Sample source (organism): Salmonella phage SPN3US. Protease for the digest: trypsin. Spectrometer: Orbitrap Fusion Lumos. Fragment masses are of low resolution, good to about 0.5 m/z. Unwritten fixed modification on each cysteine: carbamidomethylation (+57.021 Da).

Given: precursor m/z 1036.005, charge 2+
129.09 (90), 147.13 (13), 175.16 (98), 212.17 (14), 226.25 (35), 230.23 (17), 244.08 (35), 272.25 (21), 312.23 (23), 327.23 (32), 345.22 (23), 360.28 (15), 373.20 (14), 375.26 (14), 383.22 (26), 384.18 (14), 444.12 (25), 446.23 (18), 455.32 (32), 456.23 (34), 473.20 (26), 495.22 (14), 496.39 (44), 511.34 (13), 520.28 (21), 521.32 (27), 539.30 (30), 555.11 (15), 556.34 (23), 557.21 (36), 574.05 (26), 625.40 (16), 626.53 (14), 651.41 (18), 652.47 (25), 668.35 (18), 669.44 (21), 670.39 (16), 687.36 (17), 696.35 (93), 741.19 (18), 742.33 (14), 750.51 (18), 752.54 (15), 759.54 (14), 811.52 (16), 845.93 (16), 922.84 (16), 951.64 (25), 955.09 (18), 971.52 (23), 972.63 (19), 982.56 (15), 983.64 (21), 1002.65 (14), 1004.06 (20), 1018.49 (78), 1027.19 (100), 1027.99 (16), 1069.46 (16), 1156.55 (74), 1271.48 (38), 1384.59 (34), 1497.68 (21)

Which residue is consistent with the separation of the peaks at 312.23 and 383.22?
Taking the difference yields 70.99, in agreement with alanine (A), residue mass 71.04.

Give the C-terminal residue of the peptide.
Arginine, i.e. R.

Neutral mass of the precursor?
2069.995 Da, where the mass equals 2 times (m/z − 1.00728).

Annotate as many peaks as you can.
[(175.16, "y1"), (312.23, "y2"), (383.22, "y3"), (496.39, "y4"), (625.40, "y5"), (696.35, "y6"), (811.52, "y7"), (1069.46, "y9"), (1156.55, "y10"), (1271.48, "y11"), (1384.59, "y12"), (1497.68, "y13"), (230.23, "b2"), (345.22, "b3"), (473.20, "b4"), (687.36, "b6"), (1002.65, "b9"), (212.17, "b2-H2O"), (327.23, "b3-H2O"), (455.32, "b4-H2O"), (456.23, "b4-NH3"), (556.34, "b5-H2O"), (557.21, "b5-NH3"), (669.44, "b6-H2O"), (1027.19, "precursor-H2O++")]

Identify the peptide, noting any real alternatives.
1. QTDKTILDSEEDAELAHR, secure

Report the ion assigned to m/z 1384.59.
m/z 1384.59 corresponds to y12, i.e. the last 12 residues (LDSEEDAELAHR), charge 1+.